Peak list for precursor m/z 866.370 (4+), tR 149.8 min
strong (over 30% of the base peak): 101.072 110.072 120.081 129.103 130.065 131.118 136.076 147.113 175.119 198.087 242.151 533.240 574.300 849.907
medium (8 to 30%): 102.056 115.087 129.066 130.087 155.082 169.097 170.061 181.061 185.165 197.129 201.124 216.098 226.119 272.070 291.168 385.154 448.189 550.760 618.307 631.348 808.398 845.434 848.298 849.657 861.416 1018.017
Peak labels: 147.113 y1 +K, 291.168 y3 +SG, 574.300 y5 +PW, 848.298 b7, 129.103 y1-H2O, 130.087 y1-NH3, 272.070 b2-NH3, 385.154 b3-NH3, 101.072 a1, 198.087 internal GAS-H2O, 216.098 internal GAS, 102.056 imm E, 120.081 imm F, 136.076 imm Y
Candidate sequences:
* QC[Carbamidomethyl]LEDSDAGASNEYDSSPAAWNKEDFPWSGK via the M+1 peak, weak, 60%

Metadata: The sample analysed here came from Homo sapiens. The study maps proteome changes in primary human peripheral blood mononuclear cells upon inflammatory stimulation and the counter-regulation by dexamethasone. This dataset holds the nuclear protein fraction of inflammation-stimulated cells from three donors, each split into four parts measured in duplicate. Conditions of this sample: material: peripheral blood mononuclear cells; treatment: inflammatory stimulation; extract: nuclear proteins; method: Q Exactive LC-MS/MS. Digested with trypsin. The fragmentation method was HCD.